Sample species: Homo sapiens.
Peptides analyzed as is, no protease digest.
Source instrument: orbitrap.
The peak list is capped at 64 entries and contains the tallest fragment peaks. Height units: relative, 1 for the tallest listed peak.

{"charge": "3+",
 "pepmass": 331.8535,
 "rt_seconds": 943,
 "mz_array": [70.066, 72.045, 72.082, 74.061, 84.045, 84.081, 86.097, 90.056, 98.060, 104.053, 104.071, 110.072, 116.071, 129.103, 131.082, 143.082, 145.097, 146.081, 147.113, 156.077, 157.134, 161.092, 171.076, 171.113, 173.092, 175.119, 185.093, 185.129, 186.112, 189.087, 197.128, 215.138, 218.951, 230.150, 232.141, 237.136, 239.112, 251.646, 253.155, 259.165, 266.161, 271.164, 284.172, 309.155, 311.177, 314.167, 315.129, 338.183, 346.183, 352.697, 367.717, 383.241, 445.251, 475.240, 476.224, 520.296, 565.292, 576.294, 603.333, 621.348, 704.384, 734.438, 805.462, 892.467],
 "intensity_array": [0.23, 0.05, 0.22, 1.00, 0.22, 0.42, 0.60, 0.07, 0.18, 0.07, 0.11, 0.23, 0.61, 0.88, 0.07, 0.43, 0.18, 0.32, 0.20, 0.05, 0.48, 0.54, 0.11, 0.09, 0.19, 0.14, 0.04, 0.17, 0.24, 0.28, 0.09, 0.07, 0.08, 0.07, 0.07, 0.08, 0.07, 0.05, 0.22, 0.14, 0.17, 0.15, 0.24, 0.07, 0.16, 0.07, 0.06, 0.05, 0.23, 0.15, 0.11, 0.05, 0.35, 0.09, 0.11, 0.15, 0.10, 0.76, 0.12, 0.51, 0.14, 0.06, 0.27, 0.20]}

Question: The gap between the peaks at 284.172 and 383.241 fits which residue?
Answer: Measured gap 99.069 versus residue mass 99.068: a match to valine (V).

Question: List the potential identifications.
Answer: STAITHVHK (99%)

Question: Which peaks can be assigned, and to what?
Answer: 72.082 is V immonium, 74.061 is y1²⁺, 84.081 is K-NH3 immonium, 86.097 is L/I immonium, 110.072 is H immonium, 129.103 is y1-H2O, 147.113 is y1, 161.092 is a2, 171.076 is b2-H2O, 189.087 is b2, 266.161 is y2-H2O, 284.172 is y2, 311.177 is y5²⁺, 338.183 is int THV, 367.717 is y6²⁺, 383.241 is y3, 445.251 is y8-NH3²⁺, 475.240 is int THVH, 520.296 is y4, 603.333 is y5-H2O, 621.348 is y5, 734.438 is y6, 805.462 is y7